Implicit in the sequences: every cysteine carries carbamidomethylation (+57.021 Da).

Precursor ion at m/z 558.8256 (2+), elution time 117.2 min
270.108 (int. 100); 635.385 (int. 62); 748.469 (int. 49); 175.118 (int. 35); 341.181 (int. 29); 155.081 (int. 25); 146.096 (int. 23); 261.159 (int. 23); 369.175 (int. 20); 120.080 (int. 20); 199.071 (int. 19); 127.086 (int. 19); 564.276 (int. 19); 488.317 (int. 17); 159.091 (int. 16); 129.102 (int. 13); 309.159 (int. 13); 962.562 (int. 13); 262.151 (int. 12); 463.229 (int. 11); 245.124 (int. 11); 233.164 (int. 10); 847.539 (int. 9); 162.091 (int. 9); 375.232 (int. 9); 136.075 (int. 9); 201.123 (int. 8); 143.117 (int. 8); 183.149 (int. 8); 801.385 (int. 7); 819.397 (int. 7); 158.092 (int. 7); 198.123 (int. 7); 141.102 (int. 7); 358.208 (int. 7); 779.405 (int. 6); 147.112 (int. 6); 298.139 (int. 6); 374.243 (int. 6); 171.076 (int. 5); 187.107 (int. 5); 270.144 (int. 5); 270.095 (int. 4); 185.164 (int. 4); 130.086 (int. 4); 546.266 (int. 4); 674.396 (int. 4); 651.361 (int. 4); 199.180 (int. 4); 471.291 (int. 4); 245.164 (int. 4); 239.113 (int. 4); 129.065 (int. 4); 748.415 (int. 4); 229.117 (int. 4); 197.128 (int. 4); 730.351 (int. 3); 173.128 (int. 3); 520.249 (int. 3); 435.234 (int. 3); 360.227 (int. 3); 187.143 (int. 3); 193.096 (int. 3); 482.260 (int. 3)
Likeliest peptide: (+26)-AGDVIFLLSR
Conf.: very likely
Mods: an acetaldehyde adduct on the N-terminus
Monoisotopic mass: 1115.6339 Da
Precursor mass error: +2.5 ppm
Intensity explained: 65%
Bonds covered: 8 of 9
Explained peaks: 120.080 = Imm-F, 127.086 = a2, 155.081 = b2, 158.092 = y1-NH3, 173.128 = int LS-CO, 175.118 = y1, 201.123 = int LS, 233.164 = int IF-CO, 245.124 = y2-NH3, 261.159 = int IF, 262.151 = y2, 270.108 = b3, 341.181 = a4, 358.208 = y3-NH3, 360.227 = int VIF, 369.175 = b4, 374.243 = int IFL, 375.232 = y3, 471.291 = y4-NH3, 482.260 = b5, 488.317 = y4, 635.385 = y5, 748.469 = y6, 847.539 = y7, 962.562 = y8

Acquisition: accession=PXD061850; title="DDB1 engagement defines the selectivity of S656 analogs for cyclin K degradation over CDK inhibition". Material from Homo sapiens was analysed. The digesting enzyme was trypsin. The fragmentation method was HCD, and the measurements were made on Q Exactive HF.